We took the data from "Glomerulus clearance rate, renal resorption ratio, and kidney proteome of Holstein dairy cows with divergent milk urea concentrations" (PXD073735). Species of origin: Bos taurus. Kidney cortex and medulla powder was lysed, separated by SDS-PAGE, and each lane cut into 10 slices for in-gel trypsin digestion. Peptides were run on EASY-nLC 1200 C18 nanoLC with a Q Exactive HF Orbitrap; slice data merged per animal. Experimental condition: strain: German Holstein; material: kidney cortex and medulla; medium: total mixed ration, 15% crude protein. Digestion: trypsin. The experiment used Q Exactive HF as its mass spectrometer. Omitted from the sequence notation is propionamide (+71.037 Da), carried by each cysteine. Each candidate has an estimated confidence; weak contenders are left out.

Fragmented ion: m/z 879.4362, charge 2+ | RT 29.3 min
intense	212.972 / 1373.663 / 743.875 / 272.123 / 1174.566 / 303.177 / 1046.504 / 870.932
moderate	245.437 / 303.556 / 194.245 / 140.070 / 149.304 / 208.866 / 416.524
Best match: EAALAQQEEEKVEQR
Confidence: very likely, 90%
Modifications: none; Mass error: -0.7 ppm; Share of listed intensity explained: 51%; Bonds covered: 5 of 14; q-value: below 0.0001; Species: Bos taurus; Measured neutral mass: 1756.858 Da
Assignments: {"y11": 1373.663, "y12 2+": 743.875, "b3": 272.123, "y9": 1174.566, "y2": 303.177, "y8": 1046.504}